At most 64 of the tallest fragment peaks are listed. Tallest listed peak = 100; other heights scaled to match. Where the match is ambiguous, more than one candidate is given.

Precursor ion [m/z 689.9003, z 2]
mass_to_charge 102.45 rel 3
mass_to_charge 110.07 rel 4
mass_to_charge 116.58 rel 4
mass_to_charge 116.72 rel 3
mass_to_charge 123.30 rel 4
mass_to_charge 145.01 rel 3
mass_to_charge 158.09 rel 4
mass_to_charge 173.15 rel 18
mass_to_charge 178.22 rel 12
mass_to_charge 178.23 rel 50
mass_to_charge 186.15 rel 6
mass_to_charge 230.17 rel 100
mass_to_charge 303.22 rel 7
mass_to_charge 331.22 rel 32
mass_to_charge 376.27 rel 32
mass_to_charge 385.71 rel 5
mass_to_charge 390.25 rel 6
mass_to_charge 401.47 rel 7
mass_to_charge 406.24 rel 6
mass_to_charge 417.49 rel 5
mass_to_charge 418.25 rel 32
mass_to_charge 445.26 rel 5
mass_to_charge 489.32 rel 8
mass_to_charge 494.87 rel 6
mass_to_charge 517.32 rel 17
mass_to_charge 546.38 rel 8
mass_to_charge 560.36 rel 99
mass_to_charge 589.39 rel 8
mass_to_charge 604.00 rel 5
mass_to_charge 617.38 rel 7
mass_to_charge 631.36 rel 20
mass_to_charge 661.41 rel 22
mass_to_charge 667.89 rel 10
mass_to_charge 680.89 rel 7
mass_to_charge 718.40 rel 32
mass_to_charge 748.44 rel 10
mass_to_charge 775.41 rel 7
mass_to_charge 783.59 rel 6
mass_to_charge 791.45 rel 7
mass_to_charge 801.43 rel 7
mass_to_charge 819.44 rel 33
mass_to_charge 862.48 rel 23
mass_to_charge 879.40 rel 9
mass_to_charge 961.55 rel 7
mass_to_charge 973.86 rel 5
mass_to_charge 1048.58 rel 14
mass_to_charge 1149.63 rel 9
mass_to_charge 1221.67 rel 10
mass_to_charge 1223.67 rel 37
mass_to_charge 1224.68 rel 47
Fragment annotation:
* 376.27 = y(1)
* 560.36 = y(3)
* 661.41 = y(4)
* 748.44 = y(5)
* 862.48 = y(6)
* 961.55 = y(7)
* 1048.58 = y(8)
* 331.22 = b(1)
* 418.25 = b(2)
* 517.32 = b(3)
* 631.36 = b(4)
* 718.40 = b(5)
* 819.44 = b(6)
* 801.43 = b(6)-H2O
* 303.22 = a(1)
* 390.25 = a(2)
* 489.32 = a(3)
* 791.45 = a(6)
* 680.89 = precursor-H2O²⁺
* 230.17 = cleaved tag
Call: [+229.1629]-TSVNSTPSK[+229.1629] (very high)
Mods: a TMT 6/10/11-plex tag on the N-terminus and a TMT 6/10/11-plex tag on K9
Molecular formula: C53[13C]8H105N13[15N]2O20
Calculated mass: 1377.7869 Da
Precursor mass error: -0.6 ppm
Cleavages seen: 7 of 8
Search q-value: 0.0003
From protein: Centrosomal protein 43 (Cep43, Q4V7C1)
Position in protein: 165-173
Order not fixed by the main ion series: P7-S8

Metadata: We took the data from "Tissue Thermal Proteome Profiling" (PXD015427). This sample is of Rattus norvegicus origin. Proteolytic enzyme: trypsin. Measured on Q Exactive (HCD).